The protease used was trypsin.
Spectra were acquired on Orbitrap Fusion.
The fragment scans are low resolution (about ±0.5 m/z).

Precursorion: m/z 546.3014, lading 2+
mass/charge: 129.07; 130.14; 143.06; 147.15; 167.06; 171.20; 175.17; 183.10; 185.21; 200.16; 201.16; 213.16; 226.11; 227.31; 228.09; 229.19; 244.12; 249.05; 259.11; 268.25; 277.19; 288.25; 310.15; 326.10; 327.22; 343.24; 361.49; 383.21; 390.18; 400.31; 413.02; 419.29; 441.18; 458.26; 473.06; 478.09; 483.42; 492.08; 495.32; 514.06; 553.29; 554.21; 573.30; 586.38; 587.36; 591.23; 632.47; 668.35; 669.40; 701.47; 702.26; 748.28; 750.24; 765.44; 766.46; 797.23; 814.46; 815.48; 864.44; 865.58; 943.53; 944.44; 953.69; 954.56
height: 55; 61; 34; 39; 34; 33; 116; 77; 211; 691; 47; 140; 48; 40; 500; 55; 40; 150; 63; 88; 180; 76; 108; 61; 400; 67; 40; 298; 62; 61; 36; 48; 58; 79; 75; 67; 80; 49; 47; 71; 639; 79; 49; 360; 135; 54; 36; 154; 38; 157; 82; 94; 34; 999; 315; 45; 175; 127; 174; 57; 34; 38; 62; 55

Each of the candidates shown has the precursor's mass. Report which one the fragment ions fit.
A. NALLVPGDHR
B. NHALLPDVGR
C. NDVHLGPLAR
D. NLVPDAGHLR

(D)
For the b and y ions, the match counts are 1 for A, 1 for B, 1 for C and 10 for D.

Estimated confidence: near certain
Annotation: y7 765.44, a2 200.16, y5 553.29, b2 228.09, b3 327.22, y7 iso1 766.46, y7++ 383.21, y5++ 277.19, y8 864.44, y6 668.35, y1 175.17, b3-NH3 310.15, y7-NH3 748.28, y5 iso1 554.21, y2 288.25, y8 iso1 865.58, y6 iso1 669.40